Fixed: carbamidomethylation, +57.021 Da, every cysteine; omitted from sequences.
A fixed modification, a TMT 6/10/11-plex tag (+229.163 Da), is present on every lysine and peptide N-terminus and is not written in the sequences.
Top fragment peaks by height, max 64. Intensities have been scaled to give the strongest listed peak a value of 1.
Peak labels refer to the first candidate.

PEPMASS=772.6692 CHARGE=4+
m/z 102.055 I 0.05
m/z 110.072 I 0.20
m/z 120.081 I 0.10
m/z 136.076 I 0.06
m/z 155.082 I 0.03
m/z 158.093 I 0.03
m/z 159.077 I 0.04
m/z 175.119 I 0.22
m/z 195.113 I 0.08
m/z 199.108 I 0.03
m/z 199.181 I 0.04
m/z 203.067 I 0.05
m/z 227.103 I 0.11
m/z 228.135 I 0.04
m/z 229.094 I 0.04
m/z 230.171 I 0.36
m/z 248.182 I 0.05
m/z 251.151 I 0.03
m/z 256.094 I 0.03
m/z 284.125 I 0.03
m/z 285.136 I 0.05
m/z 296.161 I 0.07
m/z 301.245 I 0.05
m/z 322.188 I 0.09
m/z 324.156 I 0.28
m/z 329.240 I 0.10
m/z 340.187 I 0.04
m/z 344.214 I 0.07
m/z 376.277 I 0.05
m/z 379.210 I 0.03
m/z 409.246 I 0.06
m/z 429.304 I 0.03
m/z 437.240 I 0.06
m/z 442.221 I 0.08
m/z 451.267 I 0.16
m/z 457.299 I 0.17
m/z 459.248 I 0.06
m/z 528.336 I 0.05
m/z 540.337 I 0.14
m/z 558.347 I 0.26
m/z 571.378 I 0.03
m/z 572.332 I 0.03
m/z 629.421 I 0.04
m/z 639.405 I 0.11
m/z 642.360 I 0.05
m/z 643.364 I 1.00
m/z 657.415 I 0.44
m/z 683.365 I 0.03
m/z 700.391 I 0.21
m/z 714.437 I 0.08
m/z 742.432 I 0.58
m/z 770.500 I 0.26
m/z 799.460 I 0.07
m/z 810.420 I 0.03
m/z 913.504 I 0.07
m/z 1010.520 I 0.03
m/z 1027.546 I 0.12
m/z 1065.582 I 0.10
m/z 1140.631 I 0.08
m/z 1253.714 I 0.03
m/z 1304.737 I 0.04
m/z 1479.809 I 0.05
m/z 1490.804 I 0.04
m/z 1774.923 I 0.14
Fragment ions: 102.055 = immonium E, 110.072 = immonium H, 136.076 = immonium Y, 158.093 = y1-NH3+, 175.119 = y1+, 230.171 = cleaved tag, 284.125 = PGE internal, 344.214 = b1+, 429.304 = a2+, 451.267 = y3+, 457.299 = b2+, 540.337 = b3-H2O+, 558.347 = b3+, 629.421 = a4+, 639.405 = b4-H2O+, 657.415 = b4+, 770.500 = b5+, 810.420 = y6+, 1304.737 = y8+, 1490.804 = y10+
Sequence: NLTVILSDASAPGEGEHKIMDYIR
Estimated probability: 90%
Close rivals: none in contention
PTMs: only the fixed ones | Bond coverage: 10 of 23 | Organism: Homo sapiens | Observed mass: 3086.648 Da | Residues whose order the peaks leave open: L6-E14, G15-E16, H17-K18, I19-D21, Y22-I23

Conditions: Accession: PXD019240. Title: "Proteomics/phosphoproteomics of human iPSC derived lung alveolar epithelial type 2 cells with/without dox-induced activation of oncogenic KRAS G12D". Species sampled: Homo sapiens. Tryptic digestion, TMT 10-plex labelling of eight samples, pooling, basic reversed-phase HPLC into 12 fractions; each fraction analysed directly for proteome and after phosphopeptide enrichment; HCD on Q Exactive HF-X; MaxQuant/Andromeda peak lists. The digest was prepared with trypsin. What were the spectra measured on? Q Exactive HF-X. Fragment peaks have been charge-reduced to 1+ wherever their charge could be determined.